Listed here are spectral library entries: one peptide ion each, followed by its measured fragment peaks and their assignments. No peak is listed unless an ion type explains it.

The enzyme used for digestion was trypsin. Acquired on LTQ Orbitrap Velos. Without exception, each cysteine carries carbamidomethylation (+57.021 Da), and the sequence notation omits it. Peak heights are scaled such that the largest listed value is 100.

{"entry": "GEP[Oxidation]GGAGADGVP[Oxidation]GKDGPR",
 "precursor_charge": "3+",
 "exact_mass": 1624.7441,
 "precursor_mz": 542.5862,
 "ions": [[102.055,3,"E immonium"],[127.086,11,"GP-CO internal"],[143.081,6,"P[Oxidation]G-CO internal"],[155.081,5,"GP internal"],[159.076,22,"a2"],[171.076,12,"P[Oxidation]G internal"],[175.119,6,"y1"],[186.086,3,"GGA internal"],[186.123,4,"GK internal"],[187.071,13,"b2"],[228.097,9,"P[Oxidation]GG internal"],[244.092,9,"GAD internal"],[299.134,11,"P[Oxidation]GGA internal"],[299.172,4,"P[Oxidation]GK internal"],[300.118,4,"b3"],[329.192,32,"y3"],[356.156,6,"P[Oxidation]GGAG internal"],[371.695,81,"y7++"],[414.198,4,"P[Oxidation]GKD internal"],[427.192,14,"y4-NH3"],[444.218,8,"y4"],[449.740,3,"y9++"],[480.566,28,"y16+++"],[507.254,3,"y10++"],[524.208,7,"b7-H2O"],[571.286,6,"y12++"],[572.313,5,"y5"],[606.797,3,"y13++"],[629.336,9,"y6"],[635.312,7,"y14++"],[663.821,11,"y15++"],[720.344,12,"y16++"],[742.382,100,"y7"],[898.474,12,"y9"],[1013.498,8,"y10"],[1141.548,4,"y12"]]}
ID confidence: 0.90

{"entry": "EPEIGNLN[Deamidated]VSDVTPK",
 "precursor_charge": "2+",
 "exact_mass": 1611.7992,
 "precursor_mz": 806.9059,
 "ions": [[102.054,29,"a1"],[129.102,13,"y1-H2O"],[147.113,9,"y1"],[199.107,14,"a2"],[201.123,18,"VT internal"],[209.092,33,"b2-H2O"],[215.138,18,"EI-CO internal"],[226.154,15,"y2-H2O"],[227.102,21,"b2"],[229.116,9,"LN[Deamidated] internal"],[243.133,5,"EI internal"],[244.165,67,"y2"],[285.157,8,"IGN internal"],[338.134,100,"b3-H2O"],[345.212,36,"y3"],[356.143,18,"b3"],[426.273,6,"y4-H2O"],[444.281,12,"y4"],[451.218,23,"b4-H2O"],[508.235,11,"b5-H2O"],[559.307,7,"y5"],[646.338,27,"y6"],[735.365,17,"b7-H2O"],[745.409,22,"y7"],[860.434,42,"y8"],[973.516,21,"y9"],[1087.561,24,"y10"],[1126.573,6,"y11-H2O"],[1127.560,21,"y11-NH3"],[1144.579,89,"y11"],[1257.667,15,"y12"],[1386.705,5,"y13"]]}
ID confidence: 0.99